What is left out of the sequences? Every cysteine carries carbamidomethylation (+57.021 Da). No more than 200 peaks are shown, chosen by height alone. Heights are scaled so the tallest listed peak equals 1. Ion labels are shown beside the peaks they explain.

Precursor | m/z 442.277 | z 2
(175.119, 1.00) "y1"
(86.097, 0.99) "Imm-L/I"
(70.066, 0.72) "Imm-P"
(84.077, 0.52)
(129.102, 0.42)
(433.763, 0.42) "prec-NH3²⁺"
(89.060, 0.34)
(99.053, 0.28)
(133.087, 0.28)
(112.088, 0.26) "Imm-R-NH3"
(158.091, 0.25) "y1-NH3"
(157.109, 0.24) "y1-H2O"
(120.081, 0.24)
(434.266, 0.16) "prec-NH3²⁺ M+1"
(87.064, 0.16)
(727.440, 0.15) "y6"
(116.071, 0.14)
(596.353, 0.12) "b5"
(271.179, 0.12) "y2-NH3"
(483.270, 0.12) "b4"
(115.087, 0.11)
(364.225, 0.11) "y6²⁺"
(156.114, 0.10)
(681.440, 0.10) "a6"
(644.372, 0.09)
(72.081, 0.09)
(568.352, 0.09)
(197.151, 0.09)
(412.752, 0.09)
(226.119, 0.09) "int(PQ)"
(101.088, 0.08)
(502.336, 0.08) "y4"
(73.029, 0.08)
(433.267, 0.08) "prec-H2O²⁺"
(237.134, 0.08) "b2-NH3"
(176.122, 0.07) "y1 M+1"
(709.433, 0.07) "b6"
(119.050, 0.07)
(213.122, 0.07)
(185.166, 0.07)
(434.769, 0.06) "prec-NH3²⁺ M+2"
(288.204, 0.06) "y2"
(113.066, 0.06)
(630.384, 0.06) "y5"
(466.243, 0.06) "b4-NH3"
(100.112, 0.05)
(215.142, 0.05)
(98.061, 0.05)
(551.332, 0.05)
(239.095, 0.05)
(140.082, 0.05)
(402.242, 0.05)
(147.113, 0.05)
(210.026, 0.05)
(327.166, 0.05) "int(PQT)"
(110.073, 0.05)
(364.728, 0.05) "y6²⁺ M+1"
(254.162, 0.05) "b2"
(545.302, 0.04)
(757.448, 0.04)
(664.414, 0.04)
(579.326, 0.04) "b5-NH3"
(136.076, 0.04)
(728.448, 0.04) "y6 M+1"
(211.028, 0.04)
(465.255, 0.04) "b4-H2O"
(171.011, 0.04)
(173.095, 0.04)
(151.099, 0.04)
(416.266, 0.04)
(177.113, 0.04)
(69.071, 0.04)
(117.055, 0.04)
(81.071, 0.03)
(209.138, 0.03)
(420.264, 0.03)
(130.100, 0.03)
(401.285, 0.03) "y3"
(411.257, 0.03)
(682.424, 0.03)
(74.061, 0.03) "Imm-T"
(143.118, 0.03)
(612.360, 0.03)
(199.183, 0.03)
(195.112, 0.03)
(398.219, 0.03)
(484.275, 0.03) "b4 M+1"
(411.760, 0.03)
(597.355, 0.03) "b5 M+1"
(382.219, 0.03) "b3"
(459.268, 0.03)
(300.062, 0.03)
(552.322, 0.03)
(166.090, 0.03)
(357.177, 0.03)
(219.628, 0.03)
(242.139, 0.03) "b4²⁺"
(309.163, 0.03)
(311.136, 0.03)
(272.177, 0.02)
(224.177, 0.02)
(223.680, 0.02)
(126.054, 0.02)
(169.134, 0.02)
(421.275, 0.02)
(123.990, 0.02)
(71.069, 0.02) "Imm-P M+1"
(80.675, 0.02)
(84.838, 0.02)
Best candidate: RPQTLLR
Est. probability: 99%
Could also be: none
Calculated mass: 882.5399 Da | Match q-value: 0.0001 | Protein: Synaptogyrin-3 (Syngr3, Q8R191) | Order not shown by the fragments: none

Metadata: Organism(s): Mus musculus. The sample: strain: C57BL/6J; material: brain extracellular vesicles. Protease: trypsin. The spectra were recorded on Q Exactive HF.